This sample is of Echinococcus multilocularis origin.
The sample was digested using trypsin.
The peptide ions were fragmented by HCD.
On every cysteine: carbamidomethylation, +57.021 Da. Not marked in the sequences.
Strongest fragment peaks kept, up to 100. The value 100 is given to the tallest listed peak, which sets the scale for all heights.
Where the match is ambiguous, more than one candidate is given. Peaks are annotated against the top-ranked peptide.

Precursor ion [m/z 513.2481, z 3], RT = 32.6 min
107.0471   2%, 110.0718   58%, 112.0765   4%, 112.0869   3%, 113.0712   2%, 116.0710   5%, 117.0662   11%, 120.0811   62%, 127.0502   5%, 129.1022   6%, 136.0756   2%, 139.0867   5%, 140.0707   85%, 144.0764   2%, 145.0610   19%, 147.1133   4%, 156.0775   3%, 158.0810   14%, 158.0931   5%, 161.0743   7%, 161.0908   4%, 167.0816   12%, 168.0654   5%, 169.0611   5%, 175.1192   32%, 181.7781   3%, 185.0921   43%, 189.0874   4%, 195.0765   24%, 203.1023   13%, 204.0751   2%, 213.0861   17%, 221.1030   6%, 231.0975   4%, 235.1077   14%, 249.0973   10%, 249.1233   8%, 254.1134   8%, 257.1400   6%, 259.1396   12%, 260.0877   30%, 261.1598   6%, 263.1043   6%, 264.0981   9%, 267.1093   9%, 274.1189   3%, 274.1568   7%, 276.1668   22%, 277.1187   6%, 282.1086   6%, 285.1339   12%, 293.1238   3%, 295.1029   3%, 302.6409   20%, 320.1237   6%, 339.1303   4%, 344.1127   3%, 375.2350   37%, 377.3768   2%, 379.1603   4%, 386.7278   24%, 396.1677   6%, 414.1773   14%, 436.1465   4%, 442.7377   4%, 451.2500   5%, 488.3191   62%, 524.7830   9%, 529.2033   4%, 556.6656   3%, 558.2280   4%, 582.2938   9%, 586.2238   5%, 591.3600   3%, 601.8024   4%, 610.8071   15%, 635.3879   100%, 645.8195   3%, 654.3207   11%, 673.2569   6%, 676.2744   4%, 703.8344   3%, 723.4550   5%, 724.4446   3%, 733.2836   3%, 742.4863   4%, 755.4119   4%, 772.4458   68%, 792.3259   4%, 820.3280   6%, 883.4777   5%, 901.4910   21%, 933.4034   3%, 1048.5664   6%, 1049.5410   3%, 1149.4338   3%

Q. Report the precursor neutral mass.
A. Applying (m/z − 1.00728) × 3 yields 1536.722 Da.

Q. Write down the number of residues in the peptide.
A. 13 residues.

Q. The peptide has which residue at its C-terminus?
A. It is arginine (R).

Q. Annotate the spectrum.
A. 175.1192 y(1) | 276.1668 y(2) | 375.2350 y(3) | 488.3191 y(4) | 635.3879 y(5) | 772.4458 y(6) | 386.7278 y(6)(2+) | 901.4910 y(7) | 451.2500 y(7)(2+) | 1048.5664 y(8) | 524.7830 y(8)(2+) | 582.2938 y(9)(2+) | 610.8071 y(10)(2+) | 654.3207 y(11)(2+) | 231.0975 b(2) | 158.0931 y(1)-17 | 259.1396 y(2)-17 | 883.4777 y(7)-18 | 442.7377 y(7)-17(2+) | 601.8024 y(10)-18(2+) | 213.0861 b(2)-18 | 203.1023 a(2) | 117.0662 internal SG-28 | 127.0502 internal SG-18 | 145.0610 internal SG | 161.0908 internal TS-28 | 189.0874 internal TS | 235.1077 internal DF-28 | 249.0973 internal EH-18 | 249.1233 internal FE-28 | 257.1400 internal HF-28 | 260.0877 internal SGD | 261.1598 internal FL | 263.1043 internal DF | 267.1093 internal EH | 277.1187 internal FE | 285.1339 internal HF | 320.1237 internal GDF | 396.1677 internal FEH-18 | 414.1773 internal FEH | 529.2033 internal DFEH | 110.0718 immonium H | 112.0869 immonium R-17 | 120.0811 immonium F

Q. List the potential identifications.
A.
1. ETSGDFEHFLVTR, confident

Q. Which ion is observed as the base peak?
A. You are looking at y(5) at m/z 635.3879, which corresponds to the last 5 residues (FLVTR), charge 1+.

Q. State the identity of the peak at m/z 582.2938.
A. The peak at m/z 582.2938 is assigned to y(9)(2+), which represents the last 9 residues (DFEHFLVTR), charge 2+.

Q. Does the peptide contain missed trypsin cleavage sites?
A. None were missed.

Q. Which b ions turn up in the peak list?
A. b2.